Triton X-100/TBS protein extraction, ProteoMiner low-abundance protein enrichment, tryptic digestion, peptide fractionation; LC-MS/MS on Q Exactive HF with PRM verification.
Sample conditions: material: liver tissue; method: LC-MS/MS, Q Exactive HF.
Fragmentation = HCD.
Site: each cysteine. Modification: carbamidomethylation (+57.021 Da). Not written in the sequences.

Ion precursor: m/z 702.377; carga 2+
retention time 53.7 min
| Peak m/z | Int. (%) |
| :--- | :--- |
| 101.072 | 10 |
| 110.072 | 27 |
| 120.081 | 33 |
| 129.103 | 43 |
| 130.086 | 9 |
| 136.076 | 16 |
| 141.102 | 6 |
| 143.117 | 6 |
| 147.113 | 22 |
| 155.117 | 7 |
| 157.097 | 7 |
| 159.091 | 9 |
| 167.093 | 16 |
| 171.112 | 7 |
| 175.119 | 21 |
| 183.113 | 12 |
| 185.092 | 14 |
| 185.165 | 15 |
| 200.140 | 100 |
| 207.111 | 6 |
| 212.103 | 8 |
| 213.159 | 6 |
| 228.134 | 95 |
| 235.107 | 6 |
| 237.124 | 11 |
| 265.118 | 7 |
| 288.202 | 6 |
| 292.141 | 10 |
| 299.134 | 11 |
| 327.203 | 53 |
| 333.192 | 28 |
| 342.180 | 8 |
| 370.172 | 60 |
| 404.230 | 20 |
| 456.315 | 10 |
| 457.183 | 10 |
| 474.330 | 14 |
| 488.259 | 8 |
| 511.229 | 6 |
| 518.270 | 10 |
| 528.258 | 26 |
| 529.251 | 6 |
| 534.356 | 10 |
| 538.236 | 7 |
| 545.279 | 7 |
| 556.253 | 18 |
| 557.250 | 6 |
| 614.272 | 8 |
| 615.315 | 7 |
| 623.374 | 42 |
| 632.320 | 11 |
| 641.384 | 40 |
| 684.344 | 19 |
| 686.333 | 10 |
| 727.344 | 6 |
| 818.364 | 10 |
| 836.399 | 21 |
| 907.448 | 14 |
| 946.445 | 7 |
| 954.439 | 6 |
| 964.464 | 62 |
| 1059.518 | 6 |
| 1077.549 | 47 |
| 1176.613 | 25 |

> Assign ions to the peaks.
y1+ 147.11, y4+ 488.26, y5+ 545.28, y6+ 632.32, y8+ 836.40, y9+ 907.45, y10+ 964.46, y11+ 1077.55, y12+ 1176.61, b2+ 228.13, b3+ 327.20, y1-H2O+ 129.10, y1-NH3+ 130.09, y3-H2O+ 333.19, y5-NH3+ 528.26, y10-H2O+ 946.45, y11-H2O+ 1059.52, b11-H2O++ 518.27, a2+ 200.14, int IG-CO 143.12, int IG 171.11, int IV-CO 185.17, int FS-CO 207.11, int IV 213.16, int FS 235.11, immonium H 110.07, immonium F 120.08

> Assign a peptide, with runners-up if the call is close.
1) NIVIGAGFSGHGFK - 0.99

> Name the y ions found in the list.
y1, y4, y5, y6, y8, y9, y10, y11 and y12.

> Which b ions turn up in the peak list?
b2 and b3.

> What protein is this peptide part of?
Peroxisomal sarcosine oxidase (PIPOX, Q9P0Z9), residues 339 to 352.